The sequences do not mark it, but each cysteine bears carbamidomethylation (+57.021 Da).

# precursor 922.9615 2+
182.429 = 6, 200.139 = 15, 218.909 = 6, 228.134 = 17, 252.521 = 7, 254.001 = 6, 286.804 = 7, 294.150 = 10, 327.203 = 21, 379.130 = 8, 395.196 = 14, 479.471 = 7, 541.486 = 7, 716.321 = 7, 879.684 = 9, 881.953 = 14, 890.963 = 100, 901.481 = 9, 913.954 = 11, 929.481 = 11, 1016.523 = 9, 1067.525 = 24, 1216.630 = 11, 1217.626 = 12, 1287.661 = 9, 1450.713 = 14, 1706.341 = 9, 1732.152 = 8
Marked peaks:
  294.150 y2+ +M[+15.9949]K
  395.196 y3+ +T
  716.321 y6+ +SAY
  929.481 b9+
  1016.523 b10+ +S
  1216.630 b12+ +IS
  1287.661 b13+ +A
  1450.713 b14+ +Y
  901.481 a9+
  890.963 p-CH4SO++
  913.954 p-H2O++
  228.134 GVA internal
  1217.626 b12+ iso1
Top hit: DRGVAGPLYSISAYTM[+15.9949]K
Confidence: strong
Mods: oxidation on M16
Mass error: -2.9 ppm
Matched intensity: 60%
Backbone bonds with an ion: 7 of 16
From protein: Myo-inositol-1-phosphate synthase GAPDH-like domain-containing protein (aq_1763, O67641)
Neutral mass: 1843.908 Da
Order not shown by the fragments: D1-Y9, M16-K17

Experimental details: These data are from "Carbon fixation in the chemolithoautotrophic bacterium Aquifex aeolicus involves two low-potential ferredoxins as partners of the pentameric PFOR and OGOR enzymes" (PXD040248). Source organism: Aquifex aeolicus. The sample: strain: VF5; material: cells; medium: SME mineral medium with H2/CO2 and thiosulfate; time: late exponential phase; extract: soluble fraction. The protein sample was treated with trypsin for digestion. These are HCD spectra acquired on Q Exactive.